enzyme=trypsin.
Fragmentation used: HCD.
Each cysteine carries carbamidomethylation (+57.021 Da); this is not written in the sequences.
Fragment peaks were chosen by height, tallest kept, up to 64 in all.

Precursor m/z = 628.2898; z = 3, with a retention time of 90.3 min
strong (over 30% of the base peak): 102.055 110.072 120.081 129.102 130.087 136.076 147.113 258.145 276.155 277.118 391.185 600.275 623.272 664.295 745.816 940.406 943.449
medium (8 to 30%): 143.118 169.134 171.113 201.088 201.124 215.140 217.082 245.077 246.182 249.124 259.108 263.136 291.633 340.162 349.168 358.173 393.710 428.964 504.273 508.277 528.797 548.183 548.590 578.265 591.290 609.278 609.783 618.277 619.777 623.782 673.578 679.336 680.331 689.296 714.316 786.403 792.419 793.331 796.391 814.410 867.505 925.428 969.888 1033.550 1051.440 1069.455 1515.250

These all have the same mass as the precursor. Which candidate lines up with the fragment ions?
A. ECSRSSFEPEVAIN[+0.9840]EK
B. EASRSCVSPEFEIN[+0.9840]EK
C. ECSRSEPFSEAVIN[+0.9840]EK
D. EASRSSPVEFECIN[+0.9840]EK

The answer is EASRSSPVEFECIN[+0.9840]EK, option D. Matched b and y ion counts: 4 for A, 5 for B, 4 for C and 13 for D.

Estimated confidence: 99%
Annotation: 120.081: imm. F; 102.055: a1; 129.102: y1-H2O; 147.113: y1; 943.449: b9; 276.155: y2; 600.275: b6-H2O; 391.185: y3; 258.145: y2-H2O; 940.406: y7; 664.295: y5; 130.087: y1-NH3; 277.118: EF internal; 793.331: y6; 618.277: b6; 796.391: b8-H2O; 814.410: b8; 245.077: N[+0.9840]E internal; 358.173: b7 2+; 217.082: N[+0.9840]E-CO internal; 1069.455: y8; 349.168: b7-H2O 2+; 925.428: b9-H2O; 201.088: b2; 1051.440: y8-H2O; 259.108: EF-H2O internal; 249.124: EF-CO internal; 504.273: y4